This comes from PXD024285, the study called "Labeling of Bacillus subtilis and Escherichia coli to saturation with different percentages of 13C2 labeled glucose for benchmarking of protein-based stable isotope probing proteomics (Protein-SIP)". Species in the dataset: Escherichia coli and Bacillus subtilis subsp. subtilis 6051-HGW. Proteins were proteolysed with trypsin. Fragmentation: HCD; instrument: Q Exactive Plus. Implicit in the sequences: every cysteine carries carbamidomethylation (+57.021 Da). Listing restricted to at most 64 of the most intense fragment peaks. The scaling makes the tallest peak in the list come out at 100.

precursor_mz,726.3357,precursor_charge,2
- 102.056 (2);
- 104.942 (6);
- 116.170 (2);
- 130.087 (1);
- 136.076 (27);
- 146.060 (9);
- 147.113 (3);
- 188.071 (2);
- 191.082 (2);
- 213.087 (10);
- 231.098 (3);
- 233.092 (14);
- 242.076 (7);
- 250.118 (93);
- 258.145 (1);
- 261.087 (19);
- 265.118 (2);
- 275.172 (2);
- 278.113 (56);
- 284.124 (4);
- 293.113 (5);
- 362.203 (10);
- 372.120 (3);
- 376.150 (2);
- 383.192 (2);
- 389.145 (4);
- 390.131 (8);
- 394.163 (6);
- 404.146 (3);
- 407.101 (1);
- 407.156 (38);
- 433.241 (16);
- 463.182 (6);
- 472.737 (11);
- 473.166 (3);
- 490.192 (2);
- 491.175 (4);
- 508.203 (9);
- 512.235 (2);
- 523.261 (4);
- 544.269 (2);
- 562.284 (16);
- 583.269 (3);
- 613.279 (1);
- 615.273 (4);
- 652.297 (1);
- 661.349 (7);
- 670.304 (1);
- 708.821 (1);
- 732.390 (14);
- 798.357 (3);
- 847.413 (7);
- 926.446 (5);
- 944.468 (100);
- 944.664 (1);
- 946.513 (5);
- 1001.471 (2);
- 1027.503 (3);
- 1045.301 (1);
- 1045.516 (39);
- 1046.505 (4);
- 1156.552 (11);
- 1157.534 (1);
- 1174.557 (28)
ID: NYETPDAVEASQK [high, 99%]
Mods: none
Chemical formula: C61H94N16O25
Calculated monoisotopic mass: 1450.6576 Da
Mass error: -0.5 ppm
Bonds covered: 11 of 12
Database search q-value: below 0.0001
Protein's organism: Escherichia coli
Measured neutral mass: 1450.657 Da
Order not fixed by the main ion series: N1-Y2
Peak assignments:
102.056 → imm. E
130.087 → y1-NH3
136.076 → imm. Y
147.113 → y1
213.087 → internal PD
231.098 → internal ET
250.118 → a2
258.145 → y2-NH3
261.087 → b2-NH3
265.118 → internal YE-CO
275.172 → y2
278.113 → b2
284.124 → internal PDA
293.113 → internal YE
362.203 → y3
376.150 → internal YET-H2O
383.192 → internal PDAV
389.145 → b3-H2O
390.131 → b3-NH3
394.163 → internal YET
407.156 → b3
433.241 → y4
472.737 → y9++
490.192 → b4-H2O
491.175 → b4-NH3
508.203 → b4
512.235 → internal PDAVE
523.261 → y10++
544.269 → y5-H2O
562.284 → y5
583.269 → internal PDAVEA
661.349 → y6
732.390 → y7
847.413 → y8
944.468 → y9
1027.503 → y10-H2O
1045.516 → y10
1156.552 → y11-H2O
1157.534 → y11-NH3
1174.557 → y11